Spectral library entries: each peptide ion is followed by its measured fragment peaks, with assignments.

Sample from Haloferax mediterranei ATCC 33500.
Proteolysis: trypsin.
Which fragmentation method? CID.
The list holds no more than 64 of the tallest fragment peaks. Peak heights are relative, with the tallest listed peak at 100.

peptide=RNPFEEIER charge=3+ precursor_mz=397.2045
70.064	66	immonium P
81.193	5	?
84.043	13	immonium E-H2O
86.095	16	immonium L/I
102.054	15	immonium E
112.078	5	?
114.100	8	?
120.080	13	immonium F
121.988	6	?
133.061	11	?
136.073	6	?
194.114	9	?
196.506	7	?
209.125	6	y3 2+
226.125	8	?
231.111	6	?
236.588	7	?
244.146	39	?
244.638	10	?
245.075	10	?
254.123	7	b2-NH3
257.123	9	?
261.040	7	?
262.152	5	?
269.123	11	?
271.151	100	b2
297.084	6	?
304.158	20	y2
314.943	9	?
342.407	7	?
361.804	10	?
369.434	8	?
376.189	6	?
376.490	7	?
377.179	10	?
379.173	7	?
379.218	6	?
383.164	10	?
383.851	10	?
386.820	9	?
387.488	10	?
389.167	6	?
392.160	10	?
405.628	7	?
417.249	16	y3
420.174	8	?
448.852	6	?
466.673	5	?
480.695	5	?
487.272	8	?
494.656	6	?
500.188	6	?
515.273	10	b4
528.276	6	y4-H2O
532.208	14	?
543.697	7	?
546.286	27	y4
578.235	7	?
639.318	7	?
645.315	9	?
657.325	9	y5-H2O
675.330	22	y5
745.367	5	?
773.360	7	b6
Probability correct: 99%

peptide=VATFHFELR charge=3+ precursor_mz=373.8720
56.047	12	?
72.080	100	immonium V
86.096	70	immonium L/I
90.975	18	?
98.024	9	?
110.069	52	immonium H
117.088	9	?
120.080	14	immonium F
130.086	11	?
136.072	15	?
139.998	9	?
142.104	8	?
143.117	11	a2
145.096	16	?
175.115	10	?
202.108	7	?
226.116	10	?
227.173	7	?
238.042	8	?
274.181	8	?
287.814	16	?
292.114	8	?
292.323	11	?
297.176	10	?
303.535	9	?
306.108	8	?
307.640	10	?
312.171	7	?
323.480	8	?
333.705	22	?
333.898	8	?
340.108	11	?
340.427	16	?
345.115	22	?
350.444	11	?
351.192	17	y5 2+
352.124	13	?
352.187	16	b6 2+
353.139	7	?
354.797	15	?
361.863	16	?
362.170	10	?
369.641	9	?
371.208	12	?
379.212	7	?
390.210	11	?
396.861	16	?
398.796	12	?
425.481	11	?
426.268	7	?
428.484	8	?
454.166	11	?
460.166	14	?
462.669	7	?
465.151	7	?
466.235	20	y7-H2O 2+
471.260	8	?
475.248	21	y7 2+
484.241	10	?
510.772	14	y8 2+
511.268	69	?
564.317	12	y4
592.300	8	?
617.684	7	?
Probability correct: 95%

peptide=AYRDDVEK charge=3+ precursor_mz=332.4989
59.048	31	?
72.044	16	?
84.044	24	immonium E-H2O
84.080	49	immonium K-NH3
85.167	7	?
102.055	21	immonium E
129.102	28	y1-H2O
130.084	20	y1-NH3
136.072	12	?
143.095	36	?
147.110	79	y1
147.753	6	?
158.993	22	?
166.021	5	?
188.117	20	y3 2+
194.123	14	?
207.112	22	a2
208.115	32	?
249.982	7	?
257.559	18	?
258.146	9	y2-H2O
259.154	6	?
272.869	14	?
275.604	21	?
286.844	18	?
293.810	10	?
296.857	8	?
301.726	39	?
303.595	7	?
311.408	42	?
314.486	15	?
318.084	7	?
322.137	15	?
340.531	21	?
341.518	19	?
347.170	14	?
347.574	13	?
375.223	25	y3
380.528	17	?
381.042	5	?
381.186	66	y6 2+
381.252	5	?
385.160	7	?
386.379	5	?
387.159	8	int. RDD
388.163	12	?
415.152	20	?
453.714	13	y7-H2O 2+
458.236	15	?
458.714	8	?
462.722	100	y7 2+
462.793	4	?
492.172	27	?
550.212	28	?
562.210	5	?
649.284	14	?
650.311	13	?
721.343	8	?
734.341	8	?
750.347	17	?
778.322	5	?
779.127	5	?
779.302	15	?
796.340	7	?
Probability correct: 85%

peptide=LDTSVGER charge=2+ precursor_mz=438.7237
72.080	8	immonium V
74.060	17	immonium T
86.096	100	immonium L/I
183.114	9	?
184.112	8	?
187.071	4	int. GE
189.081	5	?
190.267	2	?
201.125	29	a2
217.087	6	?
229.115	44	b2
239.149	12	?
258.107	7	?
264.985	3	?
286.095	7	?
286.166	3	?
288.148	2	?
309.158	8	?
315.656	9	y6-H2O 2+
318.655	5	?
324.662	13	y6 2+
330.166	14	b3
337.136	4	?
338.804	7	?
354.839	5	?
361.181	38	y3
365.074	5	?
368.269	3	?
368.838	14	?
372.212	4	?
373.071	4	?
384.639	15	?
386.193	11	?
386.701	5	?
387.175	8	?
392.873	2	?
393.053	7	?
393.145	8	?
398.136	10	?
398.695	12	?
399.186	4	b4-H2O
400.180	2	?
417.189	2	b4
429.714	84	precursor-H2O 2+
430.143	5	?
430.724	3	?
433.182	12	?
460.251	22	y4
481.229	5	?
498.256	4	b5-H2O
547.273	25	y5
604.303	4	?
630.324	4	y6-H2O
635.312	4	?
648.325	48	y6
649.316	4	?
658.341	3	?
684.284	3	?
686.362	2	?
701.326	2	?
745.355	17	y7-H2O
763.353	35	y7
1245.490	3	?
1358.142	5	?
Probability correct: 99%